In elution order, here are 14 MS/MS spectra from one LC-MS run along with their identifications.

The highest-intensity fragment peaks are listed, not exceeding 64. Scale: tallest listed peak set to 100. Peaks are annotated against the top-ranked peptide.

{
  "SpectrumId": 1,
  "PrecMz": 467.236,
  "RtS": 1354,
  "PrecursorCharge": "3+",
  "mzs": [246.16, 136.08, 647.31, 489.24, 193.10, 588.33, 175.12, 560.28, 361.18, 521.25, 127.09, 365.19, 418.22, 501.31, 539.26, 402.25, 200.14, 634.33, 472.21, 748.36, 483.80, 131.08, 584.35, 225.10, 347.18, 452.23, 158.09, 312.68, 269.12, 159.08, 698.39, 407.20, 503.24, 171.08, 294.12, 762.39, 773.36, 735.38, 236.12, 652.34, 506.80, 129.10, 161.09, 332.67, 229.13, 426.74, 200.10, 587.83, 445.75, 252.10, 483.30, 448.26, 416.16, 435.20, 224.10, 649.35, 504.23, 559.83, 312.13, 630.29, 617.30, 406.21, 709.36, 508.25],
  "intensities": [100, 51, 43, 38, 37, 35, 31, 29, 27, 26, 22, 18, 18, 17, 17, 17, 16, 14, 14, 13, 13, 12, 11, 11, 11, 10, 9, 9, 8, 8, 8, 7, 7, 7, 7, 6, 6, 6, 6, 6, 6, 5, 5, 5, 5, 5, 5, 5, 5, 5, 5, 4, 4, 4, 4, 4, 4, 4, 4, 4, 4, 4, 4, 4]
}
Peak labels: y1 (175.12) | y2 (246.16) | y3 (361.18) | y4 (489.24) | y5 (560.28) | y6 (647.31) | y7 (748.36) | b3 (365.19) | b4 (452.23) | b5 (539.26) | b6 (652.34) | y1-17 (158.09) | y2-17 (229.13) | y4-17 (472.21) | y4-18^2+ (236.12) | y6-17 (630.29) | b3-18 (347.18) | b4-17 (435.20) | b5-18 (521.25) | b6-18 (634.33) | b7-18 (735.38) | a2 (200.14) | internal SA-28 (131.08) | internal SA (159.08) | internal AQ (200.10) | internal HS (225.10) | internal HSS-18 (294.12) | internal HSS (312.13)
Ranking:
* NIHSSITSAQDAR (99%)

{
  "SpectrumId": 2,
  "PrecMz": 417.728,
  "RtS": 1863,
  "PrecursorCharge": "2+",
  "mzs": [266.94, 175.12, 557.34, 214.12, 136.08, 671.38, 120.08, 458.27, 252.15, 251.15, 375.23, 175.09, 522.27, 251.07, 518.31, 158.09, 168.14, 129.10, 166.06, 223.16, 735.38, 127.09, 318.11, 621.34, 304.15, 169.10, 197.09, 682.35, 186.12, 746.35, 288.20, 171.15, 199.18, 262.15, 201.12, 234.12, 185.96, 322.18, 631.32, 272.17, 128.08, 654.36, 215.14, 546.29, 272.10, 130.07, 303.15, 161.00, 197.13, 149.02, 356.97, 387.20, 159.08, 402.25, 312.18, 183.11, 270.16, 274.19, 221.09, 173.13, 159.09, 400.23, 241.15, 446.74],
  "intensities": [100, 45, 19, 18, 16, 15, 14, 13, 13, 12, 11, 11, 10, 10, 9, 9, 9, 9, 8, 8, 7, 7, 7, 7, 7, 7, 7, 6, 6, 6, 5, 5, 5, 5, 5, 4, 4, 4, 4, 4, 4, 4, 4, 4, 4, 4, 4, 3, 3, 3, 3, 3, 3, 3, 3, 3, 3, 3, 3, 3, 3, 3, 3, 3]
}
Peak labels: y1 (175.12) | y2 (262.15) | y3 (375.23) | y4 (522.27) | y5 (621.34) | y6 (735.38) | b2 (214.12) | y1-17 (158.09) | y4-64 (458.27) | y5-64 (557.34) | y6-64 (671.38) | b2-17 (197.09) | a2 (186.12)
Ranking:
* VNVM[+15.9949]LSR (99%)

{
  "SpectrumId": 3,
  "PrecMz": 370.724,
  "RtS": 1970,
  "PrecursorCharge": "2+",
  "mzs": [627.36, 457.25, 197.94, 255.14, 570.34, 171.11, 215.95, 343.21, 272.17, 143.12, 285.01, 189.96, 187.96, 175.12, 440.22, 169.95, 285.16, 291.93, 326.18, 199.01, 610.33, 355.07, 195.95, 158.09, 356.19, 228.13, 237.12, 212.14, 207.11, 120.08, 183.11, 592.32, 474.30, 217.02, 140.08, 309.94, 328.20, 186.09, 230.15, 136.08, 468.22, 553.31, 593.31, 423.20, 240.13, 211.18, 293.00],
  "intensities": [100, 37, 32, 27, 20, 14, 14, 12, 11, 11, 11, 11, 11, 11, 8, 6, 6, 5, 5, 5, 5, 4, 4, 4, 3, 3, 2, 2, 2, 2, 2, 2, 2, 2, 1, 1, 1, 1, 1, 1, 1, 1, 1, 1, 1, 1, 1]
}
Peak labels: y1 (175.12) | y2 (272.17) | y3 (343.21) | y4 (457.25) | y5 (570.34) | y6 (627.36) | b2 (171.11) | y1-17 (158.09) | y2-17 (255.14) | y3-17 (326.18) | y4-17 (440.22) | y5-17 (553.31) | y6-17 (610.33) | a2 (143.12) | internal NA (186.09) | internal LN (228.13) | internal GLN (285.16) | internal GLNA (356.19)
Ranking:
* IGLNAPR (99%)

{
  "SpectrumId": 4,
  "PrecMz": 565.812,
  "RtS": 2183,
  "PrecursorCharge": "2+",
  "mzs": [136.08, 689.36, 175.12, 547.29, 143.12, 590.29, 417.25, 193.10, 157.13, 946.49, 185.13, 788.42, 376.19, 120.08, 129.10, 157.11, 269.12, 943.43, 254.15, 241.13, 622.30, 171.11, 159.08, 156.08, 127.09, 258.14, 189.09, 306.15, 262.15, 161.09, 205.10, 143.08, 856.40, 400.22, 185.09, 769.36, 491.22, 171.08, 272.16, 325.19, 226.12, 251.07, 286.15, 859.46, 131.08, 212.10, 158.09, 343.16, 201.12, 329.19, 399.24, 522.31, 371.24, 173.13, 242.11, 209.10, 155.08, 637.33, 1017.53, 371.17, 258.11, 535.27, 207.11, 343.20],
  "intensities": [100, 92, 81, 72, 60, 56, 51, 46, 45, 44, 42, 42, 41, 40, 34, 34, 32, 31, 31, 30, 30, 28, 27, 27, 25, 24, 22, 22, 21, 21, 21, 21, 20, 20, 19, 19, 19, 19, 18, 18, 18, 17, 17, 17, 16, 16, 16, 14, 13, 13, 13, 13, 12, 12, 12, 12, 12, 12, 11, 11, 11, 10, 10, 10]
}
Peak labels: y1 (175.12) | y2 (262.15) | y3 (376.19) | y4 (491.22) | y5 (590.29) | y6 (689.36) | y7 (788.42) | y8 (859.46) | y9 (946.49) | y10 (1017.53) | b2 (185.13) | b3 (272.16) | b4 (343.20) | y1-18 (157.11) | y1-17 (158.09) | b3-18 (254.15) | b4-18 (325.19) | a2 (157.13) | internal SAV (258.14)
Ranking:
* LASAVVVDNSR (99%)

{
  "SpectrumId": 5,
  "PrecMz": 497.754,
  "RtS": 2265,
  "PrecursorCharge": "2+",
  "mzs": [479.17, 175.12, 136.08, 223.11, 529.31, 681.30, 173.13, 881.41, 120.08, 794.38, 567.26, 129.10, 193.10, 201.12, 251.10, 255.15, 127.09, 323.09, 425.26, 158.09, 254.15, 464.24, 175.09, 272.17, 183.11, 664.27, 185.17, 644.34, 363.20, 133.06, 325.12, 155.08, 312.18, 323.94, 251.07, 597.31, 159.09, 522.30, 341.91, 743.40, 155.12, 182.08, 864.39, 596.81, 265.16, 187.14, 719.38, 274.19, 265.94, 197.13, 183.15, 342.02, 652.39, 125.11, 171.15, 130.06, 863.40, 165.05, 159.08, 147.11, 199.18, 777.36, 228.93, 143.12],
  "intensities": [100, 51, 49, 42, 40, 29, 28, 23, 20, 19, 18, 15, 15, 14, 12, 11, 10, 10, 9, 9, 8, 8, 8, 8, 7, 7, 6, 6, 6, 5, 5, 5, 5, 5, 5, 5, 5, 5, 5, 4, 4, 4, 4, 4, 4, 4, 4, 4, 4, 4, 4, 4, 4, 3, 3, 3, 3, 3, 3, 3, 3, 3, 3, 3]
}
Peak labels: y1 (175.12) | y3 (363.20) | y4 (464.24) | y5 (567.26) | y6 (681.30) | y7 (794.38) | y8 (881.41) | b2 (201.12) | y1-17 (158.09) | y6-17 (664.27) | y7-17 (777.36) | y8-18 (863.40) | y8-17 (864.39) | b2-18 (183.11) | a2 (173.13)
Ranking:
* LSLNCTSTR (90%)

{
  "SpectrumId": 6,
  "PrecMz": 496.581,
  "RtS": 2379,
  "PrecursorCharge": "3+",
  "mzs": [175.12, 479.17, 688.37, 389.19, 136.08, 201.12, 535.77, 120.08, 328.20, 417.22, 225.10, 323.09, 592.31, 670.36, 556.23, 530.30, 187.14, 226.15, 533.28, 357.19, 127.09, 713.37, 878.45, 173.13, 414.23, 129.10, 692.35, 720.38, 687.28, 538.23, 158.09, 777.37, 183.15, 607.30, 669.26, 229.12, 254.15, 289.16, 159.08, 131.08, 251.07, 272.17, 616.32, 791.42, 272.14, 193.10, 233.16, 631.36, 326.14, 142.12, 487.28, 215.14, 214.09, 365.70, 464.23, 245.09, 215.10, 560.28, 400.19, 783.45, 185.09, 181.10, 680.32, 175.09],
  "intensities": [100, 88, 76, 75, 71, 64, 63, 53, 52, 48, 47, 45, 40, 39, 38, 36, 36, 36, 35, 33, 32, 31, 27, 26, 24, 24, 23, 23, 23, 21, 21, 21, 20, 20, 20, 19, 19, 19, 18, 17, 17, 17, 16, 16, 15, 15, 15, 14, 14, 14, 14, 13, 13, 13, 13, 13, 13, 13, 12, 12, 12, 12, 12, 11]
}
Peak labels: y1 (175.12) | y2 (289.16) | y3 (417.22) | y4 (530.30) | y5 (631.36) | y6 (688.37) | b2 (225.10) | b3 (326.14) | b5 (556.23) | b6 (687.28) | y1-17 (158.09) | y2-17 (272.14) | y3-17 (400.19) | y6-18 (670.36) | y7-18 (783.45) | y12-17^2+ (692.35) | b5-18 (538.23) | b6-18 (669.26)
Ranking:
* SHTTEMLGTLQNR (99%)

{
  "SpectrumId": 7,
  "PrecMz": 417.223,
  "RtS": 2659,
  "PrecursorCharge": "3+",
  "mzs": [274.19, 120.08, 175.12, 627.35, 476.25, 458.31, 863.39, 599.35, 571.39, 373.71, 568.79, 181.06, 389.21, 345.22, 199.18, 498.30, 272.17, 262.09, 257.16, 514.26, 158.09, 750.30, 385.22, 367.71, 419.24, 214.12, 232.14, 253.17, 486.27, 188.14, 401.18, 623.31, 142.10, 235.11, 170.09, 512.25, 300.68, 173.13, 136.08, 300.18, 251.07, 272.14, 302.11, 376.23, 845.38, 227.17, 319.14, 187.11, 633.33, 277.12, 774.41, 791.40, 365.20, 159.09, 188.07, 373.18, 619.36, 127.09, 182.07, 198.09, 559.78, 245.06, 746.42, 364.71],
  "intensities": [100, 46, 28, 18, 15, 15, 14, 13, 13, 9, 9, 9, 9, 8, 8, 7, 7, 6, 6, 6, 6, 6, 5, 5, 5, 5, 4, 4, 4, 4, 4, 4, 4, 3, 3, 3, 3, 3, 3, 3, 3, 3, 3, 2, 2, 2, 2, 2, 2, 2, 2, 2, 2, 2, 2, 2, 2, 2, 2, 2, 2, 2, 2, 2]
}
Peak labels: y1 (175.12) | y2 (274.19) | y3 (389.21) | y4 (476.25) | y5 (623.31) | y8^2+ (512.25) | y9^2+ (568.79) | b2 (227.17) | b4 (498.30) | b5 (627.35) | b6 (774.41) | y1-17 (158.09) | y2-17 (257.16) | y9-18^2+ (559.78) | a2 (199.18) | a5 (599.35) | a6 (746.42) | internal FS (235.11) | internal RD (272.14) | internal EF (277.12) | internal LRD (385.22) | internal RDE (401.18) | internal LRDE (514.26) | imm(F) (120.08)
Ranking:
* LLRDEFSDVR (99%)

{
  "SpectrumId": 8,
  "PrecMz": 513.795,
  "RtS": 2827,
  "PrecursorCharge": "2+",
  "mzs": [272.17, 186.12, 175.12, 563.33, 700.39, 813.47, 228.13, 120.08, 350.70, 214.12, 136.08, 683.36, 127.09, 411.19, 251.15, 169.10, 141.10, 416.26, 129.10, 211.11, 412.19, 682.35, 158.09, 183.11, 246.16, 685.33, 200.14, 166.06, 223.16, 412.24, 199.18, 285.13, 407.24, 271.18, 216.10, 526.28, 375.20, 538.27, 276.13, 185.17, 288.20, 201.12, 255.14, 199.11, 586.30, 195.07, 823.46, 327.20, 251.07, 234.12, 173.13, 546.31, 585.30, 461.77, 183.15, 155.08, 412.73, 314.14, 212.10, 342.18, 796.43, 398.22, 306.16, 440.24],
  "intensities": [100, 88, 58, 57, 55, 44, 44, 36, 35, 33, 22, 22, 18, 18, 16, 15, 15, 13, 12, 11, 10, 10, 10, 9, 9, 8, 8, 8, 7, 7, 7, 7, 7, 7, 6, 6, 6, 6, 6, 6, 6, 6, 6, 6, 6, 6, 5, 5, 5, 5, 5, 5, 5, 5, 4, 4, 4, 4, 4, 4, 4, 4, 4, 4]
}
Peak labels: y1 (175.12) | y2 (288.20) | y3 (416.26) | y4 (563.33) | y5 (700.39) | y5^2+ (350.70) | y6 (813.47) | y6^2+ (407.24) | b2 (214.12) | b3 (327.20) | y1-17 (158.09) | y2-17 (271.18) | y4-17 (546.31) | y5-17^2+ (342.18) | a2 (186.12) | internal LH-28 (223.16) | internal LH (251.15) | internal FQ (276.13) | internal HF (285.13) | internal LHFQ (526.28) | imm(F) (120.08)
Ranking:
* NVLHFQIR (99%)

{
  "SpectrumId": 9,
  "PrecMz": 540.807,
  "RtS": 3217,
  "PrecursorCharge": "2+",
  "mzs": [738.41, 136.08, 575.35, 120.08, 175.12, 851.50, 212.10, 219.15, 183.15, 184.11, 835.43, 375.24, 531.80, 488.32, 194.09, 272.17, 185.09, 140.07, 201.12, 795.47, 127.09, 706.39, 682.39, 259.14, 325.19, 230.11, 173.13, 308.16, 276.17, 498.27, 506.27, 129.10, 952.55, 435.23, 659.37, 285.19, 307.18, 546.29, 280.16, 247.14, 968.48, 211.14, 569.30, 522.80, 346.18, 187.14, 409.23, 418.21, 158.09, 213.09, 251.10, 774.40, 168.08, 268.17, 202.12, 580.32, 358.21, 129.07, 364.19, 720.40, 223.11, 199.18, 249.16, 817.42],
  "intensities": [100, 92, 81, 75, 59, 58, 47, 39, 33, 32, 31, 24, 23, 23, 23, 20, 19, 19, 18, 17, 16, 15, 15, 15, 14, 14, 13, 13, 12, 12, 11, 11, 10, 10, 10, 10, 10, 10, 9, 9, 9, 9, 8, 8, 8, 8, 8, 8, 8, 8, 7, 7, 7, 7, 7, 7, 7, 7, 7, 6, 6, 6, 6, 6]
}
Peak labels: y1 (175.12) | y2 (276.17) | y3 (375.24) | y4 (488.32) | y5 (575.35) | y6 (738.41) | y7 (851.50) | y8 (952.55) | b2 (230.11) | y1-17 (158.09) | y2-17 (259.14) | y3-17 (358.21) | y6-18 (720.40) | b2-18 (212.10) | b2-17 (213.09) | b3-18 (325.19) | a2 (202.12) | prec-18^2+ (531.80) | internal SI-28 (173.13) | internal SI (201.12) | internal YS-28 (223.11) | internal YS (251.10) | internal IYS-18 (346.18) | internal IYS (364.19) | imm(Y) (136.08)
Ranking:
* QTIYSIVTR (99%)

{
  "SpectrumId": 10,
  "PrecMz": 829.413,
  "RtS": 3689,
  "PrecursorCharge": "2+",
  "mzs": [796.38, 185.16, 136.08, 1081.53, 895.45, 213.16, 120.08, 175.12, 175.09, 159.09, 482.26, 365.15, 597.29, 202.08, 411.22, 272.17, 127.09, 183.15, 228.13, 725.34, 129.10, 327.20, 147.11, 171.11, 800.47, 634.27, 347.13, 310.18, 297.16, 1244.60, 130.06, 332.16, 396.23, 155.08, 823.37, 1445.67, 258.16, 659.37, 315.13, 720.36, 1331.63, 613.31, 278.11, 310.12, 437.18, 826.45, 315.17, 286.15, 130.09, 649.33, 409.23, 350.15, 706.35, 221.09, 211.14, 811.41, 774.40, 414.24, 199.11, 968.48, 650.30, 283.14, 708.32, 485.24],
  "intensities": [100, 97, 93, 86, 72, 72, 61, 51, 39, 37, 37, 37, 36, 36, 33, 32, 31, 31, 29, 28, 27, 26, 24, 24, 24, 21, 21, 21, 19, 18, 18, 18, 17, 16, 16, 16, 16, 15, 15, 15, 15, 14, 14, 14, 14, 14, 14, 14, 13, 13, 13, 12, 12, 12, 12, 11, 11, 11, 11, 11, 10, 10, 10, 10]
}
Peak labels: y1 (147.11) | y2 (310.18) | y3 (411.22) | y4 (482.26) | y5 (597.29) | y6 (725.34) | y7 (796.38) | y8 (895.45) | y9 (1081.53) | y10 (1244.60) | y11 (1331.63) | y12 (1445.67) | b2 (213.16) | b3 (327.20) | b4 (414.24) | y1-18 (129.10) | y1-17 (130.09) | y6-17 (708.32) | b4-18 (396.23) | a2 (185.16) | internal VA (171.11) | internal NS (202.08) | internal LN (228.13) | internal WV-28 (258.16) | internal WV (286.15) | internal LNS-18 (297.16) | internal AQD (315.13) | internal LNS (315.17) | internal NSY-18 (347.13) | internal YW (350.15) | internal NSY (365.15) | internal SYW (437.18) | imm(Y) (136.08) | imm(W) (159.09)
Ranking:
* VLNSYWVAQDATYK (99%)

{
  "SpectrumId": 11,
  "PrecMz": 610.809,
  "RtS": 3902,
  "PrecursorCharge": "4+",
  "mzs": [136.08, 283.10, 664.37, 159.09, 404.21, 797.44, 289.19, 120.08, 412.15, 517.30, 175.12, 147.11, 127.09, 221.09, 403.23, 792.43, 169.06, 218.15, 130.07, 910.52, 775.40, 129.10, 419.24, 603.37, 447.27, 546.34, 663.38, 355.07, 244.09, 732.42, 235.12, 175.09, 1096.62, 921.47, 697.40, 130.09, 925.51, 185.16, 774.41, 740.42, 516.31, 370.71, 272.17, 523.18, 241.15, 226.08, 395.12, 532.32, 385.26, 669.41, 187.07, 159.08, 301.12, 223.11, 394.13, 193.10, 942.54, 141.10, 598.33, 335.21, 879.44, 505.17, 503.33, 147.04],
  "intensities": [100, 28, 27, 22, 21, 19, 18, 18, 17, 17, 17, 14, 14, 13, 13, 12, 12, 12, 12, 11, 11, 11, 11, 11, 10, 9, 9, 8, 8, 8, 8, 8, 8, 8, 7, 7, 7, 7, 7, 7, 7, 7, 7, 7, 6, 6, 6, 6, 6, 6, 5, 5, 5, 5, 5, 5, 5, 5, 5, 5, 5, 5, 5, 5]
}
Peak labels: y1 (175.12) | y3 (419.24) | y4 (532.32) | y6 (740.42) | y6^2+ (370.71) | y7 (797.44) | y8 (910.52) | y10 (1096.62) | b2 (221.09) | a2 (193.10) | imm(F) (120.08) | imm(Y) (136.08)
Ranking:
* YGANPHQSPASYASVLGHALPFR (90%)

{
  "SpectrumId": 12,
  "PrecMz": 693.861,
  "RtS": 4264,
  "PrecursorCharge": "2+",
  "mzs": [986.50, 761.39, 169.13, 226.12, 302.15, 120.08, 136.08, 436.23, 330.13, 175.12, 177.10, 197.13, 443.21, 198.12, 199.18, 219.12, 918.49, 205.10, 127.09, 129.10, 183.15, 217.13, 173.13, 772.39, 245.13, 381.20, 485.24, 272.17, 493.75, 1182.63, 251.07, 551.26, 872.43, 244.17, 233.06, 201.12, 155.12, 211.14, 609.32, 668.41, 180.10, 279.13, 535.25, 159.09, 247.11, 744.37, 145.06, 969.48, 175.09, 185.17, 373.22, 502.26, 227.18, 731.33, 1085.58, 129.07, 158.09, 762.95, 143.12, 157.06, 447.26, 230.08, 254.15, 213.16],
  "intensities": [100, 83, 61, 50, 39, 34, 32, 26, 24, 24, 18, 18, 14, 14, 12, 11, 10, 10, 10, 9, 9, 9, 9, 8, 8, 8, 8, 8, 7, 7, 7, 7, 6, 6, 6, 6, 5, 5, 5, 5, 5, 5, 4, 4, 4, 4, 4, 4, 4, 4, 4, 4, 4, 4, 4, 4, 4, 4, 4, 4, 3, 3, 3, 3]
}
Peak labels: y1 (175.12) | y3 (436.23) | y4 (551.26) | y6 (761.39) | y6^2+ (381.20) | y8 (986.50) | y8^2+ (493.75) | y9 (1085.58) | y10 (1182.63) | b2 (205.10) | b3 (302.15) | y1-17 (158.09) | y6-17 (744.37) | y7-17 (872.43) | y8-17 (969.48) | y8-17^2+ (485.24) | a2 (177.10) | internal PV-28 (169.13) | internal PI-28 (183.15) | internal PV (197.13) | internal PQ-28 (198.12) | internal PI (211.14) | internal FP-28 (217.13) | internal PQ (226.12) | internal FP (245.13) | imm(F) (120.08)
Ranking:
* GFPVPQPIDFNR (99%)

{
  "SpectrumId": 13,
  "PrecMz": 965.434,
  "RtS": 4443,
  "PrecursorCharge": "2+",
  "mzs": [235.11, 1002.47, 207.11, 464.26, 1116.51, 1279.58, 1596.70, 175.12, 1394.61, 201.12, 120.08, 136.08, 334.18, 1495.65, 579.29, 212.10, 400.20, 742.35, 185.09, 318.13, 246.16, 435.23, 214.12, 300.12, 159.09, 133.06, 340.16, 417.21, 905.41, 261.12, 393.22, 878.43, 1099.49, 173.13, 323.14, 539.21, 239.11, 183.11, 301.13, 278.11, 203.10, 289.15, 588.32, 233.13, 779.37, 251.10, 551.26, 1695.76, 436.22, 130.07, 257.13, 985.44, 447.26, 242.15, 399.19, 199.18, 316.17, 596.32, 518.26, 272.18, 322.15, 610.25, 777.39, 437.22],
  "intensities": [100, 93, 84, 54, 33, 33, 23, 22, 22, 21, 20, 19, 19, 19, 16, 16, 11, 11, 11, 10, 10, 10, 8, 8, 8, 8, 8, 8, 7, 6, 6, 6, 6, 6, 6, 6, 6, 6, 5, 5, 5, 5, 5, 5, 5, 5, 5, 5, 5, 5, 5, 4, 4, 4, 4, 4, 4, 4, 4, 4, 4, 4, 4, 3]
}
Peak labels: y1 (175.12) | y2 (246.16) | y3 (393.22) | y4 (464.26) | y5 (579.29) | y6 (742.35) | y7 (905.41) | y8 (1002.47) | y9 (1116.51) | y10 (1279.58) | y11 (1394.61) | y12 (1495.65) | y13 (1596.70) | y14 (1695.76) | b2 (235.11) | b3 (334.18) | b4 (435.23) | y8-17 (985.44) | y9-17 (1099.49) | b3-18 (316.17) | b4-18 (417.21) | b5-18 (518.26) | a2 (207.11) | internal VT-28 (173.13) | internal VT-18 (183.11) | internal TT-18 (185.09) | internal VT (201.12) | internal TT (203.10) | internal NP (212.10) | internal PY-28 (233.13) | internal PY (261.12) | internal YN (278.11) | internal TTD-18 (300.12) | internal TTD (318.13) | internal PYYD (539.21) | internal PYYDA (610.25) | imm(F) (120.08) | imm(Y) (136.08)
Ranking:
* SFVTTDYNPYYDAFAR (99%)

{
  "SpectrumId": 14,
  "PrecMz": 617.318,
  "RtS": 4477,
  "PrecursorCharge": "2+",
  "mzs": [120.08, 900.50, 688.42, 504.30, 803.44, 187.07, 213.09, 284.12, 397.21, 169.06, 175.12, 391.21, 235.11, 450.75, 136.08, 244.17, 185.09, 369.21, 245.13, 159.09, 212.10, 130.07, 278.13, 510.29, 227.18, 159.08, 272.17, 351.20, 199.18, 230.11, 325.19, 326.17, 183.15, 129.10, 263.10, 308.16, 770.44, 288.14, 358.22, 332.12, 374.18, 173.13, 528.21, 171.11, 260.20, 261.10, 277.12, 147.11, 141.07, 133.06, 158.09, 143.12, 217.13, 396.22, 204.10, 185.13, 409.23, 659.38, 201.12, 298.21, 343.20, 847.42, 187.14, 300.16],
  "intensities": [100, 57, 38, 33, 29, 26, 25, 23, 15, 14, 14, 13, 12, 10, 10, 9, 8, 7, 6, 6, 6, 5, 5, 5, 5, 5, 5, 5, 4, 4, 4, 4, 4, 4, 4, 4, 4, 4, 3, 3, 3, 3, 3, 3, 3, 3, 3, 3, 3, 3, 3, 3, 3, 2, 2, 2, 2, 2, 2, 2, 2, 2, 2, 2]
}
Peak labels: y1 (175.12) | y2 (278.13) | y3 (391.21) | y4 (504.30) | y6 (688.42) | y7 (803.44) | y8 (900.50) | y8^2+ (450.75) | b2 (187.07) | y1-17 (158.09) | y2-17 (261.10) | y3-17 (374.18) | b2-18 (169.06) | b5-18 (528.21) | a2 (159.08) | internal PD-28 (185.09) | internal AI (185.13) | internal II-28 (199.18) | internal PD (213.09) | internal II (227.18) | internal PDA (284.12) | internal AII (298.21) | internal DAI (300.16) | internal PDAI (397.21) | internal PDAII (510.29) | imm(F) (120.08)
Ranking:
* EGFPDAIIICR (90%)

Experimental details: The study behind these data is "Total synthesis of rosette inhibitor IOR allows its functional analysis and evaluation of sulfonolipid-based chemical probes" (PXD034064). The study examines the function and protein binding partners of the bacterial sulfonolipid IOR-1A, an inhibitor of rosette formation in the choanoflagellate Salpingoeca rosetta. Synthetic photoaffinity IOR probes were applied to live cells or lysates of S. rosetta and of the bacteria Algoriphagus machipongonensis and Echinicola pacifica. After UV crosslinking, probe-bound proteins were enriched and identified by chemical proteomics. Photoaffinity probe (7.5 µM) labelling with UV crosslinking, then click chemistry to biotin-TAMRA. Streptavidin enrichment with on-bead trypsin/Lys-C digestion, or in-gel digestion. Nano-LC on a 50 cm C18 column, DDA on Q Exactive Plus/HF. The protein sample was treated with trypsin for digestion.